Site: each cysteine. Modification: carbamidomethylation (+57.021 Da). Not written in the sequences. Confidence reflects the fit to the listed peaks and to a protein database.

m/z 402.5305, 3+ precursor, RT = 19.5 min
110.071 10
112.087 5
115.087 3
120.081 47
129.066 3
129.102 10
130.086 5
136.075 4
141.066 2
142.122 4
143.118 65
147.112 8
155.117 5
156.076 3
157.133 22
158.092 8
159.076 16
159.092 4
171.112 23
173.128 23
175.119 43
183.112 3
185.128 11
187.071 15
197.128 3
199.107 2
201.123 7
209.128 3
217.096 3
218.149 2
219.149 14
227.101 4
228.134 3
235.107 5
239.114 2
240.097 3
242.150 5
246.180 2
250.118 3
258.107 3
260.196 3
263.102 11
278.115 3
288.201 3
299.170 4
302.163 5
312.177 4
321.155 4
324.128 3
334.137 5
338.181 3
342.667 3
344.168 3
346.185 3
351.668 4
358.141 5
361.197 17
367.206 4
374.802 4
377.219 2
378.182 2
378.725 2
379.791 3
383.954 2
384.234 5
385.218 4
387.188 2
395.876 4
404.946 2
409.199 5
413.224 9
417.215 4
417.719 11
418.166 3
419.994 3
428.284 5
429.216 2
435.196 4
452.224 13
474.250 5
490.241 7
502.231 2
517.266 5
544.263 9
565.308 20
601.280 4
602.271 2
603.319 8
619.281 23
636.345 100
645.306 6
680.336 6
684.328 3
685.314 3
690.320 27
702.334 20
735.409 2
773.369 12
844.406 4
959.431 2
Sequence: VFDAAGTMTHR [very strong, 99%]
Modified residues: none | Error: +3.1 ppm | Explained intensity: 25% | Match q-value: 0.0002
Annotated peaks: 110.07 imm(H), 112.09 imm(R-NH3), 120.08 imm(F), 158.09 y1-NH3, 175.12 y1, 219.15 a2, 258.11 int(DAA), 312.18 y2, 334.14 int(FDA), 342.67 y6-H2O++, 351.67 y6++, 378.18 y7-H2O++, 387.19 y7++, 413.22 y3, 544.26 y4, 645.31 y5, 684.33 y6-H2O, 702.33 y6, 773.37 y7, 844.41 y8, 959.43 y9

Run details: Enzyme: trypsin. Instrument used: Q Exactive. Fragmentation used: HCD.